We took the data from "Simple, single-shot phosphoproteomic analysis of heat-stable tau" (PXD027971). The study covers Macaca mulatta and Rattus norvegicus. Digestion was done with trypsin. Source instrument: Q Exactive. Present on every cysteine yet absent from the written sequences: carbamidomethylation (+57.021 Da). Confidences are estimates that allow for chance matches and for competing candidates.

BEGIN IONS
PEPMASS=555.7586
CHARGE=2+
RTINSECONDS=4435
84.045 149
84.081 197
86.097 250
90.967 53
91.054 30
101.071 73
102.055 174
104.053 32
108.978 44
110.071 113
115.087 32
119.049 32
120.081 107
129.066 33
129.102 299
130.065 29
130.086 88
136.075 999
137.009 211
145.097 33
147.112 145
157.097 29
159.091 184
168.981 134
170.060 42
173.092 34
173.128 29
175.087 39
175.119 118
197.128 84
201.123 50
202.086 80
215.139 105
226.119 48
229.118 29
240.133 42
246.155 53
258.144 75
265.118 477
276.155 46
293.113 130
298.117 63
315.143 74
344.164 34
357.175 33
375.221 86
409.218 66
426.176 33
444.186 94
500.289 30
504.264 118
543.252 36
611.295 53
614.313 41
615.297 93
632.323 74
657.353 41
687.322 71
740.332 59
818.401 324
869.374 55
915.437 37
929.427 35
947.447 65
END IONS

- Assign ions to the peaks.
  * 147.112 = y1 +K
* 276.155 = y2 +E
* 375.221 = y3 +V
* 504.264 = y4 +E
* 632.323 = y5 +Q
* 818.401 = y6 +W
* 947.447 = y7 +E
* 293.113 = b2 +YE
* 129.102 = y1-H2O
* 130.086 = y1-NH3
* 258.144 = y2-H2O
* 614.313 = y5-H2O
* 615.297 = y5-NH3
* 929.427 = y7-H2O
* 265.118 = a2
* 201.123 = int. EV-CO
* 229.118 = int. EV
* 315.143 = int. WQ
* 357.175 = int. QEV
* 426.176 = int. EWQ-H2O
* 444.186 = int. EWQ
* 543.252 = int. WQEV
* 84.045 = imm E-H2O
* 84.081 = imm K-NH3
* 101.071 = imm Q
* 102.055 = imm E
* 136.075 = imm Y
* 159.091 = imm W

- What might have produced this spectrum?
  YEWQEVEK, 99%

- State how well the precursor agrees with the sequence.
  Calc. m/z 555.7587, error -0.3 ppm.